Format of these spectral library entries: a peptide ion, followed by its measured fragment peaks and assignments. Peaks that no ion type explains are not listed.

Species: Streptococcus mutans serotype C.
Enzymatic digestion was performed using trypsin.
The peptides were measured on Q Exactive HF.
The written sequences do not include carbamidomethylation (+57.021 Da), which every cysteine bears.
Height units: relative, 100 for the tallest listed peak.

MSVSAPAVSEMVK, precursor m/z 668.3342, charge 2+
104.05[28] [M immonium]
129.10[43] [y1-H2O]
130.09[19] [y1-NH3]
147.11[17] [y1]
159.11[8] [int. SV-CO]
169.10[15] [int. AP]
187.11[17] [int. SV]
191.08[20] [a2]
201.07[20] [b2-H2O]
217.08[5] [int. SE]
219.08[27] [b2]
240.13[6] [int. APA]
256.13[7] [int. SAP]
258.14[6] [int. VSA]
268.16[9] [int. PAV]
300.14[15] [b3-H2O]
327.17[6] [int. SAPA]
430.73[5] [y8++]
593.29[18] [y5]
615.28[19] [int. PAVSEM]
692.36[6] [y6]
860.45[100] [y8]
931.48[18] [y9]
1018.52[25] [y10]
Estimated confidence: 99%